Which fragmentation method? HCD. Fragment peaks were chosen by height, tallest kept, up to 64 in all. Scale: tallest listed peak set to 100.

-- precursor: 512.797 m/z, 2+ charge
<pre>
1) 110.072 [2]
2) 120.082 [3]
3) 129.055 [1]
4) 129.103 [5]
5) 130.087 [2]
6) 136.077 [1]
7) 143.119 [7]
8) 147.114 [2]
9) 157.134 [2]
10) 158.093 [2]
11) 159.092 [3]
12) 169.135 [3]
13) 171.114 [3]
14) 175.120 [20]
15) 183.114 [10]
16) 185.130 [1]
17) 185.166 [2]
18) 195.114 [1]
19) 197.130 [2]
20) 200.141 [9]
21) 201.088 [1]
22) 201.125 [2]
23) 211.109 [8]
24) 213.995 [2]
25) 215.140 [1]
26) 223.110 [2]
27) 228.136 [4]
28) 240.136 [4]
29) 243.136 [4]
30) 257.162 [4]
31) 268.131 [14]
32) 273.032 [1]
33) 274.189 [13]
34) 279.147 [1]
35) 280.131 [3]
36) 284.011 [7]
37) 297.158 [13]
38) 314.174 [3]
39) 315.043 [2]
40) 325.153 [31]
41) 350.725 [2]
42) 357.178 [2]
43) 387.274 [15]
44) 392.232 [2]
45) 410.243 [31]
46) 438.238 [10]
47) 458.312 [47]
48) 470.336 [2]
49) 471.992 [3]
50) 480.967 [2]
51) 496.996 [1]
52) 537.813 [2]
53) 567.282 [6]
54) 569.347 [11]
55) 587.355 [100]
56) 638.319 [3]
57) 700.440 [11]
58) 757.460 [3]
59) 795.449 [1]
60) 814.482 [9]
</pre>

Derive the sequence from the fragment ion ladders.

The precursor's neutral mass is 1023.579 Da, given m/z 512.797 and charge 2+.

Starting from water plus a proton (19.018), the y series reads from the C-terminus:
y1 175.120: +156.102 = R
y2 274.189: +99.069 = V
y3 387.274: +113.085 = L/I
y4 458.312: +71.038 = A
y5 587.355: +129.043 = E
y6 700.440: +113.085 = L/I
y7 757.460: +57.020 = G
y8 814.482: +57.022 = G
MH+ - last y ion: 210.10 = a gap of unknown composition

b ladder, starting at 1.007 for a proton, read from the N-terminus:
b(n) 211.109: +210.102 = a gap of unknown composition
b(n) 268.131: +57.022 = G
b(n) 325.153: +57.022 = G
b(n) 438.238: +113.085 = L/I
b(n) 567.282: +129.044 = E
b(n) 638.319: +71.037 = A
Delta (MH+ - H2O - last b): 368.26 = a gap of unknown composition

Reading, N- to C-terminus: [gap 210.102]GGLEALVR (unresolved stretches are given as masses). L stands for leucine or isoleucine, which have the same mass.

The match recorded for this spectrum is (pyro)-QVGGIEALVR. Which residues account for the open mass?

- (pyro)-QV: calculated 210.100, observed 210.102
The whole peptide comes to 1023.571 Da, against 1023.579 measured.

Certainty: high
What each peak is: y5 at 587.355, y4 at 458.312, a5 at 410.243, b4 at 325.153, y1 at 175.120, y3 at 387.274, b3 at 268.131, y2 at 274.189, a4 at 297.158, y5-H2O at 569.347, y6 at 700.440, b5 at 438.238, a2 at 183.114, y8 at 814.482, b2 at 211.109, GI-CO internal at 143.119, b6 at 567.282, IE internal at 243.136, GGI internal at 228.136, a3 at 240.136, y2-NH3 at 257.162, IEA internal at 314.174, y7 at 757.460, b7 at 638.319, GI internal at 171.114, y1-NH3 at 158.093, y6^2 at 350.725, AL-CO internal at 157.134, GGIE internal at 357.178, EA internal at 201.088, AL internal at 185.130, IE-CO internal at 215.140